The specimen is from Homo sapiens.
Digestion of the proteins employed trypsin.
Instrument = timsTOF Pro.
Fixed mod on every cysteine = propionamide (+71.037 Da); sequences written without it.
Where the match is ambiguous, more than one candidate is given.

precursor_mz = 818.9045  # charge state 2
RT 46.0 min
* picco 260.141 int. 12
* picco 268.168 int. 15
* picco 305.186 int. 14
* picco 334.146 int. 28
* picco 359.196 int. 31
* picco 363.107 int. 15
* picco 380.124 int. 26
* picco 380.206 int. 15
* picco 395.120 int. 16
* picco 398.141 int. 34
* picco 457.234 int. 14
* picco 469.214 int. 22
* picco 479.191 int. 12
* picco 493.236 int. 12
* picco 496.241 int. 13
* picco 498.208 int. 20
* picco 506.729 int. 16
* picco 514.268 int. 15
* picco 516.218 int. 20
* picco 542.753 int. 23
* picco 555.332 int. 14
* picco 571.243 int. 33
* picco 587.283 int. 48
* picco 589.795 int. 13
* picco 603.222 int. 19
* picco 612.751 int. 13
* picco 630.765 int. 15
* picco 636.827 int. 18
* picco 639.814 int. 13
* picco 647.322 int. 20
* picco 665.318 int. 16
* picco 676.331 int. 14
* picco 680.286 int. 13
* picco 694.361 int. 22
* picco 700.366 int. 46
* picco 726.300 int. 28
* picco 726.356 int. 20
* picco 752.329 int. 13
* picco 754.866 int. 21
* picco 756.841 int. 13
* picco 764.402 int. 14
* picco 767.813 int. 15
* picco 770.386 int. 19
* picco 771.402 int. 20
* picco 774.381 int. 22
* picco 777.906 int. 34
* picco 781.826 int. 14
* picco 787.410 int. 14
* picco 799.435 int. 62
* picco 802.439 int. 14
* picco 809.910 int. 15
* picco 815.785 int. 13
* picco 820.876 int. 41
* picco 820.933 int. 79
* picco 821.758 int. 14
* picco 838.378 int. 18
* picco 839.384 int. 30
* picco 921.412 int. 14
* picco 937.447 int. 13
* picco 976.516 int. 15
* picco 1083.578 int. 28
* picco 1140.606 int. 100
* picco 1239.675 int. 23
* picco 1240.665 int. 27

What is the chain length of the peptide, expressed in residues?
The peptide has 15 residues.

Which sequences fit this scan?
YSM[+15.9949]VGGNLVINNPDK
Estimated confidence: high
Close rivals: none found

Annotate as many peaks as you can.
{"int SM[+15.9949]V": 334.146, "y3": 359.196, "b3-18": 380.124, "b3": 398.141, "b4-18": 479.191, "y5": 587.283, "y6": 700.366, "b8-64": 774.381, "y7": 799.435, "parent-18^2": 809.910, "b8": 838.378, "b9": 937.447, "y10": 1083.578, "y11": 1140.606, "y12": 1239.675}

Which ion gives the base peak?
m/z 1140.606 is identified as y11, representing the last 11 residues (GGNLVINNPDK), charge 1+.

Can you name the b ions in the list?
b3, b8 and b9.

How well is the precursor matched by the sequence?
Theory gives m/z 818.9036; the error is then +1.1 ppm.

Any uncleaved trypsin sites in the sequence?
Zero.